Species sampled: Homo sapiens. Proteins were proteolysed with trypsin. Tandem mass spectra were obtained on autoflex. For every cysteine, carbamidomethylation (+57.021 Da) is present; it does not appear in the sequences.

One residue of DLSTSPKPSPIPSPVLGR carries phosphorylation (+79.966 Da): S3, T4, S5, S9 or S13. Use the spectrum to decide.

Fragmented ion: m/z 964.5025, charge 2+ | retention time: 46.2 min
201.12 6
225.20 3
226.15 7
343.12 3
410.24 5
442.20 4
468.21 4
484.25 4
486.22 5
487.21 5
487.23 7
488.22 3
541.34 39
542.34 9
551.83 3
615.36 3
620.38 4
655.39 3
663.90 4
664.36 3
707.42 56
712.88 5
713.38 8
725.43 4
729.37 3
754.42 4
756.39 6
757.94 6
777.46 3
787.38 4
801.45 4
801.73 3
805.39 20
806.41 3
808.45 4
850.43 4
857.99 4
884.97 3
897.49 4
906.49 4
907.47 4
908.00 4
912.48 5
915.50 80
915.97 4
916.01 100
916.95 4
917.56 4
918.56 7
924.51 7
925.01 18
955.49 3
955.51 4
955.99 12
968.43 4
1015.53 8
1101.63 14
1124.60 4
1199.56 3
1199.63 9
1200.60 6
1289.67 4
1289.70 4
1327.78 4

Site: S13. Peptide: DLSTSPKPSPIPS[Phospho]PVLGR. Checked against y7 at 805.39 and y9 at 1015.53: S13 fits, no fit for S9. S13 accounts for y7 at 805.39, y9 at 1015.53 and y11 at 1199.63, which S5 cannot do. When tested against y7 at 805.39, y9 at 1015.53 and y11 at 1199.63, the placement at S13 holds and the placement at T4 does not.

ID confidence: almost certain
Fragment assignments: y5 at 541.34; y7 at 805.39; y9 at 1015.53; y11 at 1199.63; y12^2+ at 664.36; y13^2+ at 712.88; y14^2+ at 756.39; y16^2+ at 850.43; b7 at 729.37; y7-H3PO4 at 707.42; y7-H2O at 787.38; y9-H3PO4 at 917.56; y11-H3PO4 at 1101.63; y12-H3PO4^2+ at 615.36; y13-H3PO4^2+ at 663.90; y15-H3PO4^2+ at 757.94; y16-H3PO4^2+ at 801.45; y17-H3PO4^2+ at 857.99; b5-H2O at 486.22; b13-H3PO4 at 1289.67; parent-H3PO4^2+ at 915.50; parent-H2O^2+ at 955.49; parent-NH3^2+ at 955.99; internal PK at 226.15; internal SPKP at 410.24; y13^2+ M+1 at 713.38; parent-H3PO4^2+ M+1 at 916.01